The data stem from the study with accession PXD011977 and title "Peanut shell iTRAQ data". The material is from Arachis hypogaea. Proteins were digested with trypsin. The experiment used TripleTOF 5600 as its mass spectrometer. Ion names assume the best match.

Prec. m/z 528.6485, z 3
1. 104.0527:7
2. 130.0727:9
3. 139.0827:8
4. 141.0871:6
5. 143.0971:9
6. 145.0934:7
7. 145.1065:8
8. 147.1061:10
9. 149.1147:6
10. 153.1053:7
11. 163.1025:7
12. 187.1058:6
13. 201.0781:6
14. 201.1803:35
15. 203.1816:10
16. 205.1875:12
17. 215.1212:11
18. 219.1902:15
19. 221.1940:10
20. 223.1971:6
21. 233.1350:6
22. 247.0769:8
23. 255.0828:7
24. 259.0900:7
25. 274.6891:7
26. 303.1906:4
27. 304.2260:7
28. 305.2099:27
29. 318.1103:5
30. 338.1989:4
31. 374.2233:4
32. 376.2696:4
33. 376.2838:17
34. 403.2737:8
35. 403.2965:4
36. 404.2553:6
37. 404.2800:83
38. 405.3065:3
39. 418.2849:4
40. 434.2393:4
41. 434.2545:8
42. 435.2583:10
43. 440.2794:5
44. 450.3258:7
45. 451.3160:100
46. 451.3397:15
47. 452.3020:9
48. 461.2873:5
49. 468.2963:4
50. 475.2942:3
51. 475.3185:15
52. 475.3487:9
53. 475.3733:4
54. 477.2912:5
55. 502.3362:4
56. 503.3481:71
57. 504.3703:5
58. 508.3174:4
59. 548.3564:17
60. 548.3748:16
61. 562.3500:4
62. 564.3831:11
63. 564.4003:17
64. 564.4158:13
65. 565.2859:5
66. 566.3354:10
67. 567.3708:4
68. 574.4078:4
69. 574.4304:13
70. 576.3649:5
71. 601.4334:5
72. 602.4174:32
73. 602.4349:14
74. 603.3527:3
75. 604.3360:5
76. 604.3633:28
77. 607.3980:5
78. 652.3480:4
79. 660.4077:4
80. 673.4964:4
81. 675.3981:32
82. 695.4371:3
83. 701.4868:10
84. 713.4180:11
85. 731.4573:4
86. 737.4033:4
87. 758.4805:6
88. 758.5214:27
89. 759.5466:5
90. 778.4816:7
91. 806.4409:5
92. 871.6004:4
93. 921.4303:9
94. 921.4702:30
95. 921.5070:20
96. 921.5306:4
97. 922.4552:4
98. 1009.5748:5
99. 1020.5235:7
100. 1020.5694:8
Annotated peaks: 451.3160 -> y1 +K[iTRAQ8plex]; 564.4003 -> y2 +L; 404.2800 -> b1 +[iTRAQ8plex]-V; 475.3185 -> b2 +A; 604.3633 -> b3 +E; 675.3981 -> b4 +A; 806.4409 -> b5 +M; 921.4702 -> b6 +D; 1020.5235 -> b7 +V; 376.2838 -> a1; 576.3649 -> a3; 318.1103 -> AMD internal; 104.0527 -> imm M; 305.2099 -> tag ion
Leading candidate: [iTRAQ8plex]-VAEAMDVLK[iTRAQ8plex]
Match confidence: firm
Mods: an iTRAQ 8-plex tag on the N-terminus and an iTRAQ 8-plex tag on K9 | Share of listed intensity explained: 33% | Bonds covered: 8 of 8